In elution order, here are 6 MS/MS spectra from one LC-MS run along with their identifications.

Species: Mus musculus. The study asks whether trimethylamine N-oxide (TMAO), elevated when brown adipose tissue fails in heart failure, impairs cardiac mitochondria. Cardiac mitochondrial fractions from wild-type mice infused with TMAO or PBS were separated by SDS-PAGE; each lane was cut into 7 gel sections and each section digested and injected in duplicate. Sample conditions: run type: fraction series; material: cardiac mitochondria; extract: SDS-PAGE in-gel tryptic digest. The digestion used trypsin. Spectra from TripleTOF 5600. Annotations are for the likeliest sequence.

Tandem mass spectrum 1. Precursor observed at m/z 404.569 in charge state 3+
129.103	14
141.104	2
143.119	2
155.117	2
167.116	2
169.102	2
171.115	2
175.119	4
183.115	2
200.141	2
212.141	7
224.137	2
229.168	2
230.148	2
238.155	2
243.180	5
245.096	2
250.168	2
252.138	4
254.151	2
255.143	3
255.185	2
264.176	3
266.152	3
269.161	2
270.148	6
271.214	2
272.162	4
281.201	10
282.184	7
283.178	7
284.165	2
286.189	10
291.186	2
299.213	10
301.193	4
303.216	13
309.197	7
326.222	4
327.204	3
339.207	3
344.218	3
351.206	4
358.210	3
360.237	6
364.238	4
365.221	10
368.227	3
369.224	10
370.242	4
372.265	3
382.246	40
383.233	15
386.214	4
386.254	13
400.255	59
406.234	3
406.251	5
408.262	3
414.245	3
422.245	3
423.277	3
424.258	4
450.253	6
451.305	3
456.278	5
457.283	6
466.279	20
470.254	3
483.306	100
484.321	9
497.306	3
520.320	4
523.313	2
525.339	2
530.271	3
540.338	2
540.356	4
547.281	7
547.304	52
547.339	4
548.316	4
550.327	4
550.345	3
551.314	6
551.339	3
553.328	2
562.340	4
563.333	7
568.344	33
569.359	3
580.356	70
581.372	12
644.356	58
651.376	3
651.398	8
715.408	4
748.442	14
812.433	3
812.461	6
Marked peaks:
175.119: y_1 +R
303.216: y_2 +K
450.253: y_3 +M[Oxidation]
547.304: y_4 +P
644.356: y_5 +P
812.433: y_7 +PA
200.141: b_2 +KA
299.213: b_3 +V
400.255: b_4 +T
497.306: b_5 +P
568.344: b_6 +A
286.189: y_2-17
386.254: y_3-64
483.306: y_4-64
530.271: y_4-17
580.356: y_5-64
651.398: y_6-64
183.115: b_2-17
281.201: b_3-18
282.184: b_3-17
141.104: b_3-18^2
382.246: b_4-18
383.233: b_4-17
550.327: b_6-18
551.314: b_6-17
271.214: a_3
540.356: a_6
254.151: internal AVT-18
266.152: internal PAP
270.148: internal TPA
272.162: internal AVT
Top candidate: KAVTPAPPM[Oxidation]KR
Conf.: 0.99
Elemental formula: C53H94N16O14S | Explained intensity: 64% | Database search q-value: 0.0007 | Protein's organism: Mus musculus | Order not shown by the fragments: K1-A2

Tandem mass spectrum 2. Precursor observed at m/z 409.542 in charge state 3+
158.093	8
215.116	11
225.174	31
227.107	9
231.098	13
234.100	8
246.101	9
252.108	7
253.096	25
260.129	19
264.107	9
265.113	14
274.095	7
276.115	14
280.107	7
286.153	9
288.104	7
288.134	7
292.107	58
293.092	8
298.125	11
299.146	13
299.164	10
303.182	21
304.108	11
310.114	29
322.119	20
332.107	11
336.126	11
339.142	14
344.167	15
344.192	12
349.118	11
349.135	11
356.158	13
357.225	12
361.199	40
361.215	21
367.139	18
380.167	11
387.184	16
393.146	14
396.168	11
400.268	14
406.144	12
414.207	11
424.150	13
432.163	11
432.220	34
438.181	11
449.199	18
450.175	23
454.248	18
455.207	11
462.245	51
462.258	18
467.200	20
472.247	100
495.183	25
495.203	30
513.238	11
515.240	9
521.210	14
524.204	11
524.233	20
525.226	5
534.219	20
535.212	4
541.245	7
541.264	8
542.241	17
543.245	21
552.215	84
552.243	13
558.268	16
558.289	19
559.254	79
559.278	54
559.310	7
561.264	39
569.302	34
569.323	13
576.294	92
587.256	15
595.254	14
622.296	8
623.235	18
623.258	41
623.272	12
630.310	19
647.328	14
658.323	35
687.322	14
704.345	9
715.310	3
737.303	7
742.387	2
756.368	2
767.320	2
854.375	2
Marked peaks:
303.182: y_3 +AGR
432.220: y_4 +E
561.264: y_5 +E
658.323: y_6 +P
357.225: b_3 +RLS
472.247: b_4 +D
569.302: b_5 +P
158.093: y_1-17
215.116: y_2-17
286.153: y_3-17
414.207: y_4-18
543.245: y_5-18
454.248: b_4-18
Top candidate: RLSDPPEEAGR
Conf.: 0.99
Elemental formula: C50H83N17O19 | Explained intensity: 19% | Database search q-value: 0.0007 | Protein's organism: Mus musculus | Order not shown by the fragments: R1-S3, A9-R11

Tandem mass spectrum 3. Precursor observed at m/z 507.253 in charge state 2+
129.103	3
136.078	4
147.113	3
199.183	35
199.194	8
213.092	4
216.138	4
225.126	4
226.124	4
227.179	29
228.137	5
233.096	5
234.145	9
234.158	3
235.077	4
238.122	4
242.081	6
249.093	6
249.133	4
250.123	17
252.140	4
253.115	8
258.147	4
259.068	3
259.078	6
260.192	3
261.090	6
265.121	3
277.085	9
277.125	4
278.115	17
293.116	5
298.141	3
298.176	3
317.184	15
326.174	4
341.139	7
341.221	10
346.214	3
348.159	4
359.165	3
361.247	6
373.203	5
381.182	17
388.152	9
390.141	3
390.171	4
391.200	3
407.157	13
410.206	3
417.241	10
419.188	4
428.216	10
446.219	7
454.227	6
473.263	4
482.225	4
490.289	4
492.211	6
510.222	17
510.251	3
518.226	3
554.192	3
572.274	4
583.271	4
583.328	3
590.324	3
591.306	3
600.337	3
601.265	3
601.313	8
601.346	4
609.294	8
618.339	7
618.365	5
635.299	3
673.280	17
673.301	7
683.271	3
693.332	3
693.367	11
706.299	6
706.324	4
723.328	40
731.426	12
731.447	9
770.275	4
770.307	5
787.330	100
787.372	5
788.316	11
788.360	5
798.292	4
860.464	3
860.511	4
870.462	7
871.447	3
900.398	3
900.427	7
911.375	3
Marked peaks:
147.113: y_1 +K
234.145: y_2 +S
381.182: y_3 +M[Oxidation]
510.222: y_4 +E
673.280: y_5 +Y
787.330: y_6 +N
900.427: y_7 +I
227.179: b_2 +LI
341.221: b_3 +N
129.103: y_1-18
216.138: y_2-18
317.184: y_3-64
492.211: y_4-18
723.328: y_6-64
770.307: y_6-17
199.183: a_2
391.200: internal INY
407.157: internal NYE
554.192: internal NYEM[Oxidation]
136.078: immonium Y
Top candidate: LINYEM[Oxidation]SK
Conf.: 0.99
Elemental formula: C44H72N10O15S | Explained intensity: 45% | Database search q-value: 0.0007 | Protein's organism: Mus musculus | Order not shown by the fragments: none

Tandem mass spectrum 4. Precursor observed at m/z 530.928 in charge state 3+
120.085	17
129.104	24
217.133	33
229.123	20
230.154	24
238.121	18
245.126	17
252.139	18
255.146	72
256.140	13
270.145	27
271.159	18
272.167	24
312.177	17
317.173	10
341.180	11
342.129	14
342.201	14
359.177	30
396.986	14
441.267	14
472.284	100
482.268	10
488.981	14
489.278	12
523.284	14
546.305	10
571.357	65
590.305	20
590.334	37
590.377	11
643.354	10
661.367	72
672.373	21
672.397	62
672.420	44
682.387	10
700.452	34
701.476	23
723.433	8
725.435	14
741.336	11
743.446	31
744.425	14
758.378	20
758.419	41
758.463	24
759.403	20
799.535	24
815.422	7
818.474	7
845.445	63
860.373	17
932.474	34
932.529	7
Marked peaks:
489.278: y_4
590.334: y_5 +T
661.367: y_6 +A
758.419: y_7 +P
845.445: y_8 +S
932.474: y_9 +S
643.354: y_6-18
341.180: b_3-18
270.145: internal PAT
Top candidate: TEKGEGGSSPATEKGR
Conf.: 0.90
Elemental formula: C63H107N21O27 | Explained intensity: 23% | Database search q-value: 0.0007 | Protein's organism: Mus musculus | Order not shown by the fragments: T1-G7, E13-R16

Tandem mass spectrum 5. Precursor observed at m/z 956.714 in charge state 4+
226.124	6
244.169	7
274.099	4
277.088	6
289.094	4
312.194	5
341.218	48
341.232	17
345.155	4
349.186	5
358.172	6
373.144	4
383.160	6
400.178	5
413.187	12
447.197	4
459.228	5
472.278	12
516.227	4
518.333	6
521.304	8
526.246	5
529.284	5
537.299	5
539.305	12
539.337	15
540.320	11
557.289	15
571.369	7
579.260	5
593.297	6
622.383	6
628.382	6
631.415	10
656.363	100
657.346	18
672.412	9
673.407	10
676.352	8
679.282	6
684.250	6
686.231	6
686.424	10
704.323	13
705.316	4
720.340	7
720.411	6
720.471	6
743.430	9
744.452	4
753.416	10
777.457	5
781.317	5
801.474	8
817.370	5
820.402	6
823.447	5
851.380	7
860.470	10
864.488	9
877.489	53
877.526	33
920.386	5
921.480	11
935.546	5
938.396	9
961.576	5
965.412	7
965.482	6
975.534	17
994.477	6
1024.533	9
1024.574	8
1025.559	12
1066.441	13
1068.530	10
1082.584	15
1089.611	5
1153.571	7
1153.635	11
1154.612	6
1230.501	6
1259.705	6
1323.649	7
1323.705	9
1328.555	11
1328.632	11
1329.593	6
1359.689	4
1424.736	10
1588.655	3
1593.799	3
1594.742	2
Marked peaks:
244.169: y_2 +PK
341.218: y_3 +P
877.526: y_8
1024.533: y_9 +M[Oxidation]
1153.571: y_10 +E
1323.705: y_12 +GL
1424.736: y_13 +T
557.289: b_5
656.363: b_6 +V
753.416: b_7 +P
1068.530: b_10 +PAM[Oxidation]
521.304: y_5-18
1259.705: y_12-64
312.194: internal LPT
358.172: internal QQT
413.187: internal PPAM[Oxidation]
516.227: internal VC[Carbamidomethyl]QQ
537.299: internal PQLPT
Top candidate: KAEEVVPPAM[Oxidation]YQFSQYVC[Carbamidomethyl]QQTGLEM[Oxidation]PQLPTPPK
Conf.: 0.90
Elemental formula: C170H263N41O53S3 | Explained intensity: 34% | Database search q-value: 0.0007 | Protein's organism: Mus musculus | Order not shown by the fragments: K1-V5, P8-M10, Y11-Q20, G22-L23, P26-T30, P32-K33

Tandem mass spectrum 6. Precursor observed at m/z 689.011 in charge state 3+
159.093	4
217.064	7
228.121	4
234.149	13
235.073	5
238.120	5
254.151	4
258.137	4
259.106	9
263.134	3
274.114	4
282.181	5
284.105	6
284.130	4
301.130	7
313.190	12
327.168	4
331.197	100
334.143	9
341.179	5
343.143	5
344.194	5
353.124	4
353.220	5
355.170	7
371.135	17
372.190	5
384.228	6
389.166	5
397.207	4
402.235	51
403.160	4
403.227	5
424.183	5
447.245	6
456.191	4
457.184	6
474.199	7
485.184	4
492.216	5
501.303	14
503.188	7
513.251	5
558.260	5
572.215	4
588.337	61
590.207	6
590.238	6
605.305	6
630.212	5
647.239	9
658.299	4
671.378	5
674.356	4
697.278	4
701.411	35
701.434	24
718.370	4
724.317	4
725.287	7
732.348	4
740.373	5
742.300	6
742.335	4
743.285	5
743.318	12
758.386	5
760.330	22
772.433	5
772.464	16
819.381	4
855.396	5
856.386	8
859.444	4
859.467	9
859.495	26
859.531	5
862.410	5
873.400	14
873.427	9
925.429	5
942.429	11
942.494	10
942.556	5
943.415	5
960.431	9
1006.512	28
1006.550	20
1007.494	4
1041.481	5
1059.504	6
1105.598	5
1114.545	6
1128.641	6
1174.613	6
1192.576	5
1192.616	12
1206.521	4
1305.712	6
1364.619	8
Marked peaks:
234.149: y_2 +SK
331.197: y_3 +P
402.235: y_4 +A
501.303: y_5 +V
588.337: y_6 +S
701.411: y_7 +L
772.464: y_8 +A
859.495: y_9 +S
1006.512: y_10 +M[Oxidation]
1105.598: y_11 +V
1192.616: y_12 +S
1305.712: y_13 +I
503.188: b_4
647.239: b_6 +SG
760.330: b_7 +I
873.400: b_8 +I
960.431: b_9 +S
1059.504: b_10 +V
1364.619: b_13 +M[Oxidation]SA
313.190: y_3-18
384.228: y_4-18
1174.613: y_12-18
371.135: b_3-18
485.184: b_4-18
572.215: b_5-18
630.212: b_6-17
743.285: b_7-17
855.396: b_8-18
856.386: b_8-17
942.429: b_9-18
943.415: b_9-17
1041.481: b_10-18
217.064: internal M[Oxidation]S-18
235.073: internal M[Oxidation]S
301.130: internal WN
334.143: internal SVM[Oxidation]
372.190: internal NSGI
159.093: immonium W
Top candidate: DSWNSGIISVM[Oxidation]SALSVAPSK
Conf.: 0.99
Elemental formula: C89H145N23O31S | Explained intensity: 61% | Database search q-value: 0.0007 | Protein's organism: Mus musculus | Order not shown by the fragments: D1-N4, S5-G6, S19-K20